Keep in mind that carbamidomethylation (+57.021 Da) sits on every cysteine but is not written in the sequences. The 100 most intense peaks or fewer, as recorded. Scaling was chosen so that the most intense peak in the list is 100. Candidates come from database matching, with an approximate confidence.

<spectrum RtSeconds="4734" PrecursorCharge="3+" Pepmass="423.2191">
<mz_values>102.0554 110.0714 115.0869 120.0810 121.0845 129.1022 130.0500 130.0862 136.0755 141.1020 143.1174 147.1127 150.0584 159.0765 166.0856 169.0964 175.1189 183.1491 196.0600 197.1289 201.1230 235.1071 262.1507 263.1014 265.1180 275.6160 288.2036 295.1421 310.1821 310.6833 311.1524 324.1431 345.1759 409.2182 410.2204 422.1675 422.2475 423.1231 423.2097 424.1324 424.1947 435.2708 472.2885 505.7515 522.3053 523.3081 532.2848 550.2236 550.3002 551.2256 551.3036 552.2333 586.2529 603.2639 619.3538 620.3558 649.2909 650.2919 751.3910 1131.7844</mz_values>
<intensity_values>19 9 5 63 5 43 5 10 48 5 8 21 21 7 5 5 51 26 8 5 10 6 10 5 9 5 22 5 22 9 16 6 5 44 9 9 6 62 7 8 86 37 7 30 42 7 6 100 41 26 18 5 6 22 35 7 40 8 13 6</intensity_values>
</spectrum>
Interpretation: YRDDVPLFSR
ID confidence: 99%
PTMs: none
Chemical formula: C57H86N16O17
Calculated mass: 1266.6357 Da
Precursor error: -0.2 ppm
Residues whose order the peaks leave open: Y1-D4
Peak identities:
  120.08 imm(F)
  121.08 imm(F)+i
  136.08 imm(Y)
  175.12 y1
  197.13 int(VP)
  235.11 int(FS)
  262.15 y2
  275.62 b4²⁺
  310.18 y5²⁺
  310.68 y5²⁺+i
  409.22 y3
  410.22 y3+i
  522.31 y4
  523.31 y4+i
  550.22 b4
  551.23 b4+i
  552.23 b4+2i
  619.35 y5
  620.36 y5+i
  649.29 b5
  650.29 b5+i

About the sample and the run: The digesting enzyme was trypsin. Spectra were acquired by HCD fragmentation; the instrument was Q Exactive HF.